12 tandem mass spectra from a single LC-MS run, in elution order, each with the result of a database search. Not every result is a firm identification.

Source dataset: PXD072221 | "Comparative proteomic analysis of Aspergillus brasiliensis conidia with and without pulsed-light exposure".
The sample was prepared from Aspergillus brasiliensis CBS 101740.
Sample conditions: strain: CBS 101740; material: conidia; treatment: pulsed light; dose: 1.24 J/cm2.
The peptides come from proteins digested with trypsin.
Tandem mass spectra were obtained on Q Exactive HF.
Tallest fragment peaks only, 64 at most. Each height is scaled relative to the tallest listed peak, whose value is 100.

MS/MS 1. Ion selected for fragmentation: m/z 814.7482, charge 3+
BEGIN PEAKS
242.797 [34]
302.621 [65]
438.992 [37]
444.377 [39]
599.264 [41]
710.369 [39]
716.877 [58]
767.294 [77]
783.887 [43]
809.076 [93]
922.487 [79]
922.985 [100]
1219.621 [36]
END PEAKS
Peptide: QGEFHPSVKPTGPLEQGGHQVGR
Confidence: tentative
Marked peaks:
BEGIN PEAKS
242.797 [34] (?)
302.621 [65] (?)
438.992 [37] (?)
444.377 [39] (?)
599.264 [41] (b5)
710.369 [39] (y7)
716.877 [58] (y14²⁺)
767.294 [77] (?)
783.887 [43] (?)
809.076 [93] (p-NH3³⁺)
922.487 [79] (y18²⁺)
922.985 [100] (y18²⁺ 13C)
1219.621 [36] (?)
END PEAKS

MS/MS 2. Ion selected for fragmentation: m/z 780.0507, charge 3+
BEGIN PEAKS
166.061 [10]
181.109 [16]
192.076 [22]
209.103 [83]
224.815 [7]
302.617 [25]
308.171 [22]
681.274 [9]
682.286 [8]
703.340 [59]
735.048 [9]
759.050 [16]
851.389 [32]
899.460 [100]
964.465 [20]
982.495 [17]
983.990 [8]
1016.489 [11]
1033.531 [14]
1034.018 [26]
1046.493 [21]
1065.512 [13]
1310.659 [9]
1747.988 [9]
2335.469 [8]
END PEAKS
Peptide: AHVDEEVAIAEKM(ox)PVPENTSR
Confidence: fairly confident
Explained intensity: 68%
Backbone bonds with an ion: 8 of 20
Marked peaks:
BEGIN PEAKS
166.061 [10] (?)
181.109 [16] (a2)
192.076 [22] (?)
209.103 [83] (b2)
224.815 [7] (?)
302.617 [25] (?)
308.171 [22] (b3)
681.274 [9] (b6)
682.286 [8] (?)
703.340 [59] (y6)
735.048 [9] (?)
759.050 [16] (?)
851.389 [32] (b8)
899.460 [100] (y8)
964.465 [20] (b9)
982.495 [17] (y9-CH4SO)
983.990 [8] (?)
1016.489 [11] (?)
1033.531 [14] (?)
1034.018 [26] (?)
1046.493 [21] (y9)
1065.512 [13] (y19²⁺)
1310.659 [9] (?)
1747.988 [9] (?)
2335.469 [8] (?)
END PEAKS

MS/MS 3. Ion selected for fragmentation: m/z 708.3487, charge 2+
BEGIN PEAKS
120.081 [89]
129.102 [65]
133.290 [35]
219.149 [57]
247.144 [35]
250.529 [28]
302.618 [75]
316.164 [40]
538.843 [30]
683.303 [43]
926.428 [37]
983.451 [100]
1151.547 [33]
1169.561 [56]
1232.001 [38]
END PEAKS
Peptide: VFSVGTAASSGYNR
Confidence: fairly confident
Explained intensity: 64%
Backbone bonds with an ion: 4 of 13
Marked peaks:
BEGIN PEAKS
120.081 [89] (Imm-F)
129.102 [65] (?)
133.290 [35] (?)
219.149 [57] (a2)
247.144 [35] (b2)
250.529 [28] (?)
302.618 [75] (?)
316.164 [40] (b3-H2O)
538.843 [30] (?)
683.303 [43] (y6)
926.428 [37] (y9)
983.451 [100] (y10)
1151.547 [33] (y12-H2O)
1169.561 [56] (y12)
1232.001 [38] (?)
END PEAKS

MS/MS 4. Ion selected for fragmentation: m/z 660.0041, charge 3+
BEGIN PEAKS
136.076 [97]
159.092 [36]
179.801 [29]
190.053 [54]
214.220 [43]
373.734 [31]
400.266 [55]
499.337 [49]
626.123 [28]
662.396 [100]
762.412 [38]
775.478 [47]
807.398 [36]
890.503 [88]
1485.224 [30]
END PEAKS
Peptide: (ac)-M(ox)ENEKGEIVDLYVPRK
Confidence: fairly confident
Explained intensity: 64%
Backbone bonds with an ion: 6 of 15
Marked peaks:
BEGIN PEAKS
136.076 [97] (Imm-Y)
159.092 [36] (?)
179.801 [29] (?)
190.053 [54] (b1)
214.220 [43] (?)
373.734 [31] (?)
400.266 [55] (y3)
499.337 [49] (y4)
626.123 [28] (?)
662.396 [100] (y5)
762.412 [38] (?)
775.478 [47] (y6)
807.398 [36] (?)
890.503 [88] (y7)
1485.224 [30] (?)
END PEAKS

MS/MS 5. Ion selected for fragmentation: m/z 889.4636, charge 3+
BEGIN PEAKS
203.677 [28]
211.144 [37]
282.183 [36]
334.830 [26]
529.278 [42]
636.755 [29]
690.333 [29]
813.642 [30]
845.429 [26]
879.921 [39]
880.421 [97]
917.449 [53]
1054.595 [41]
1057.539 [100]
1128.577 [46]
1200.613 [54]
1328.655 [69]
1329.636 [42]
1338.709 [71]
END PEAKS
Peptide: FIADRDQAPSVQPIAPGVQEETAVK
Confidence: tentative
Marked peaks:
BEGIN PEAKS
203.677 [28] (?)
211.144 [37] (internal PI)
282.183 [36] (internal PIA)
334.830 [26] (?)
529.278 [42] (y10²⁺)
636.755 [29] (?)
690.333 [29] (?)
813.642 [30] (?)
845.429 [26] (b16-NH3²⁺)
879.921 [39] (?)
880.421 [97] (?)
917.449 [53] (b8)
1054.595 [41] (?)
1057.539 [100] (y10)
1128.577 [46] (y11)
1200.613 [54] (b11)
1328.655 [69] (b12)
1329.636 [42] (?)
1338.709 [71] (y13)
END PEAKS

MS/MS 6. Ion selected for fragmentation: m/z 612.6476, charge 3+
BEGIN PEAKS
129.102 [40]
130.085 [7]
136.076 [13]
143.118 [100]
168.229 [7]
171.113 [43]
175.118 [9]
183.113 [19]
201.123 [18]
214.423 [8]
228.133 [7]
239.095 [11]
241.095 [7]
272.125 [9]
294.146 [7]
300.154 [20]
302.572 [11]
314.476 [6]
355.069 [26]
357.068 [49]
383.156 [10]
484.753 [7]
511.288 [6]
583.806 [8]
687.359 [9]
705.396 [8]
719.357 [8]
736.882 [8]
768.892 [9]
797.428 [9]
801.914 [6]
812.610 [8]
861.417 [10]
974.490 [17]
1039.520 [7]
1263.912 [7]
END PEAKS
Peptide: GIEVGDVKLNLEQM(ox)M(ox)K
Confidence: fairly confident
Explained intensity: 49%
Backbone bonds with an ion: 5 of 15
Marked peaks:
BEGIN PEAKS
129.102 [40] (y1-H2O)
130.085 [7] (y1-NH3)
136.076 [13] (?)
143.118 [100] (a2)
168.229 [7] (?)
171.113 [43] (b2)
175.118 [9] (?)
183.113 [19] (?)
201.123 [18] (?)
214.423 [8] (?)
228.133 [7] (?)
239.095 [11] (?)
241.095 [7] (?)
272.125 [9] (internal VGD)
294.146 [7] (y2)
300.154 [20] (b3)
302.572 [11] (?)
314.476 [6] (?)
355.069 [26] (?)
357.068 [49] (?)
383.156 [10] (?)
484.753 [7] (?)
511.288 [6] (?)
583.806 [8] (y9²⁺)
687.359 [9] (y12-CH4SO²⁺)
705.396 [8] (?)
719.357 [8] (y12²⁺)
736.882 [8] (?)
768.892 [9] (y13²⁺)
797.428 [9] (?)
801.914 [6] (?)
812.610 [8] (?)
861.417 [10] (y7-CH4SO)
974.490 [17] (?)
1039.520 [7] (?)
1263.912 [7] (?)
END PEAKS

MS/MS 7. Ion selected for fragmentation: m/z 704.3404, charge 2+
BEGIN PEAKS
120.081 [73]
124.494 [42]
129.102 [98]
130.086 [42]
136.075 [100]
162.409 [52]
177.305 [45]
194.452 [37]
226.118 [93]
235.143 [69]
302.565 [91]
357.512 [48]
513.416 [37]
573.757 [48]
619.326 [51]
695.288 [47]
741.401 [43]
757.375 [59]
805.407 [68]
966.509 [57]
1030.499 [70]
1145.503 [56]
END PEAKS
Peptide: VYDPQWSPIM(ox)R
Confidence: fairly confident
Explained intensity: 35%
Backbone bonds with an ion: 3 of 10
Marked peaks:
BEGIN PEAKS
120.081 [73] (?)
124.494 [42] (?)
129.102 [98] (?)
130.086 [42] (?)
136.075 [100] (Imm-Y)
162.409 [52] (?)
177.305 [45] (?)
194.452 [37] (?)
226.118 [93] (?)
235.143 [69] (a2)
302.565 [91] (?)
357.512 [48] (?)
513.416 [37] (?)
573.757 [48] (?)
619.326 [51] (y5)
695.288 [47] (?)
741.401 [43] (y6-CH4SO)
757.375 [59] (?)
805.407 [68] (y6)
966.509 [57] (y8-CH4SO)
1030.499 [70] (y8)
1145.503 [56] (?)
END PEAKS

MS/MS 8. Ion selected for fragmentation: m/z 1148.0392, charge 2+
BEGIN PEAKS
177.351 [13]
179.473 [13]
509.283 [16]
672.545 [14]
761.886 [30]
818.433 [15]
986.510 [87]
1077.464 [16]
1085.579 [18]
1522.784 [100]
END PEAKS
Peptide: WGEGVDEPPENVPAGGEELVSK
Confidence: tentative
Marked peaks:
BEGIN PEAKS
177.351 [13] (?)
179.473 [13] (?)
509.283 [16] (?)
672.545 [14] (?)
761.886 [30] (y15²⁺)
818.433 [15] (y8)
986.510 [87] (y10)
1077.464 [16] (?)
1085.579 [18] (y11)
1522.784 [100] (y15)
END PEAKS

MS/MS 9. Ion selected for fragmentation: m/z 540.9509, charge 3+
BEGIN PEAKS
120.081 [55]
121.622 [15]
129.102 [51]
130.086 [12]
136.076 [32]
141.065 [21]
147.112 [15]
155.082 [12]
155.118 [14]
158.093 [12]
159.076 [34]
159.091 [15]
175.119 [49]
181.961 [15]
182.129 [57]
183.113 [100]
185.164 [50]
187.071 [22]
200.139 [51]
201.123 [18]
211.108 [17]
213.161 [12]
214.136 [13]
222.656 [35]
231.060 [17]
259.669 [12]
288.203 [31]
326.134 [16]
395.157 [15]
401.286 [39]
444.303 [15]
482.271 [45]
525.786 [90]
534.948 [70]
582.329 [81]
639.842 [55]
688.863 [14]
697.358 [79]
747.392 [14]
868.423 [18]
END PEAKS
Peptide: QVDDLSGSFIDRLR
Confidence: confident
Explained intensity: 62%
Backbone bonds with an ion: 8 of 13
Marked peaks:
BEGIN PEAKS
120.081 [55] (Imm-F)
121.622 [15] (?)
129.102 [51] (?)
130.086 [12] (?)
136.076 [32] (?)
141.065 [21] (?)
147.112 [15] (?)
155.082 [12] (?)
155.118 [14] (?)
158.093 [12] (y1-NH3)
159.076 [34] (?)
159.091 [15] (?)
175.119 [49] (y1)
181.961 [15] (?)
182.129 [57] (?)
183.113 [100] (internal LS-H2O)
185.164 [50] (?)
187.071 [22] (?)
200.139 [51] (a2)
201.123 [18] (internal LS)
211.108 [17] (b2-NH3)
213.161 [12] (?)
214.136 [13] (?)
222.656 [35] (y3²⁺)
231.060 [17] (internal DD)
259.669 [12] (?)
288.203 [31] (y2)
326.134 [16] (b3-NH3)
395.157 [15] (?)
401.286 [39] (?)
444.303 [15] (y3)
482.271 [45] (y8²⁺)
525.786 [90] (y9²⁺)
534.948 [70] (p-H2O³⁺)
582.329 [81] (y10²⁺)
639.842 [55] (y11²⁺)
688.863 [14] (?)
697.358 [79] (y12²⁺)
747.392 [14] (?)
868.423 [18] (?)
END PEAKS

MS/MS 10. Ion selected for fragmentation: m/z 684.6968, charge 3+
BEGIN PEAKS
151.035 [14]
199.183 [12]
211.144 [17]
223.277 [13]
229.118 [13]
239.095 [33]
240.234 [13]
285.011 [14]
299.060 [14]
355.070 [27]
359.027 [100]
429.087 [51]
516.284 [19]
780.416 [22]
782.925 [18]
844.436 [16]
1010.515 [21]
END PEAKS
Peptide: LPGLSM(ox)QTVVTELDLTYR
Confidence: tentative
Marked peaks:
BEGIN PEAKS
151.035 [14] (?)
199.183 [12] (?)
211.144 [17] (b2)
223.277 [13] (?)
229.118 [13] (?)
239.095 [33] (?)
240.234 [13] (?)
285.011 [14] (?)
299.060 [14] (?)
355.070 [27] (?)
359.027 [100] (?)
429.087 [51] (?)
516.284 [19] (?)
780.416 [22] (y6)
782.925 [18] (?)
844.436 [16] (b8)
1010.515 [21] (y8)
END PEAKS

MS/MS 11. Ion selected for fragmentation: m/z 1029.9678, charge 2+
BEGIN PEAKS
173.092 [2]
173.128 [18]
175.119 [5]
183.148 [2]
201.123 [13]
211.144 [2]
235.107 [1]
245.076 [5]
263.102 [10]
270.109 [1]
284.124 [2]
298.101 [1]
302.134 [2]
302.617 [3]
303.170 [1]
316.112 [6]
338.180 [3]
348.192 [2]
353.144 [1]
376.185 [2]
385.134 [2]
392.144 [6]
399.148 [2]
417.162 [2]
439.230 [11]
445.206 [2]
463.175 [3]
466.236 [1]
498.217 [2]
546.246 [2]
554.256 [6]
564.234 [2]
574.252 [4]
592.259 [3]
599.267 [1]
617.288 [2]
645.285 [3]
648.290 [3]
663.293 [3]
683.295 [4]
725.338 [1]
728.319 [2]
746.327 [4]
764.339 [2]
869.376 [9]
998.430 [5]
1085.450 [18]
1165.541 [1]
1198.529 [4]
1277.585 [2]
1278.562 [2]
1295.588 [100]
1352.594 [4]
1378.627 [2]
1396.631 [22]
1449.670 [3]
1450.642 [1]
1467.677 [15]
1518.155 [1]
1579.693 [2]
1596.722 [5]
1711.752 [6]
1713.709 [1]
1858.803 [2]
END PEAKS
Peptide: SLFDEATPISEWEDTYR
Confidence: confident
Explained intensity: 91%
Backbone bonds with an ion: 15 of 16
Marked peaks:
BEGIN PEAKS
173.092 [2] (internal AT)
173.128 [18] (a2)
175.119 [5] (y1)
183.148 [2] (internal PI-CO)
201.123 [13] (b2)
211.144 [2] (internal PI)
235.107 [1] (internal FD-CO)
245.076 [5] (internal DE)
263.102 [10] (internal FD)
270.109 [1] (?)
284.124 [2] (internal EAT-H2O)
298.101 [1] (internal DEA-H2O)
302.134 [2] (internal EAT)
302.617 [3] (?)
303.170 [1] (?)
316.112 [6] (internal DEA)
338.180 [3] (y2)
348.192 [2] (b3)
353.144 [1] (?)
376.185 [2] (internal LFD)
385.134 [2] (?)
392.144 [6] (internal FDE)
399.148 [2] (?)
417.162 [2] (internal DEAT)
439.230 [11] (y3)
445.206 [2] (b4-H2O)
463.175 [3] (?)
466.236 [1] (?)
498.217 [2] (?)
546.246 [2] (?)
554.256 [6] (y4)
564.234 [2] (?)
574.252 [4] (b5-H2O)
592.259 [3] (b5)
599.267 [1] (?)
617.288 [2] (?)
645.285 [3] (b6-H2O)
648.290 [3] (y10²⁺)
663.293 [3] (b6)
683.295 [4] (y5)
725.338 [1] (y12-H2O²⁺)
728.319 [2] (?)
746.327 [4] (b7-H2O)
764.339 [2] (b7)
869.376 [9] (y6)
998.430 [5] (y7)
1085.450 [18] (y8)
1165.541 [1] (?)
1198.529 [4] (y9)
1277.585 [2] (y10-H2O)
1278.562 [2] (y10-NH3)
1295.588 [100] (y10)
1352.594 [4] (?)
1378.627 [2] (y11-H2O)
1396.631 [22] (y11)
1449.670 [3] (y12-H2O)
1450.642 [1] (y12-NH3)
1467.677 [15] (y12)
1518.155 [1] (?)
1579.693 [2] (y13-NH3)
1596.722 [5] (y13)
1711.752 [6] (y14)
1713.709 [1] (?)
1858.803 [2] (y15)
END PEAKS

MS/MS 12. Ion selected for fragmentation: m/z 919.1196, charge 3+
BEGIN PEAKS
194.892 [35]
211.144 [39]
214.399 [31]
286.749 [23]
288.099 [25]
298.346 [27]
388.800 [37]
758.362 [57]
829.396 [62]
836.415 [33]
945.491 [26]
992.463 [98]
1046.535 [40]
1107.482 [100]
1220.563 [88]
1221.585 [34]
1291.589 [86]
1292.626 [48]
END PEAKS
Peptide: AKFSSDLSPLMSSLALDYAYC(cam)IFR
Confidence: fairly confident
Explained intensity: 68%
Backbone bonds with an ion: 8 of 23
Marked peaks:
BEGIN PEAKS
194.892 [35] (?)
211.144 [39] (internal PL)
214.399 [31] (?)
286.749 [23] (?)
288.099 [25] (?)
298.346 [27] (?)
388.800 [37] (?)
758.362 [57] (y5)
829.396 [62] (y6)
836.415 [33] (b8)
945.491 [26] (?)
992.463 [98] (y7)
1046.535 [40] (b10)
1107.482 [100] (y8)
1220.563 [88] (y9)
1221.585 [34] (?)
1291.589 [86] (y10)
1292.626 [48] (?)
END PEAKS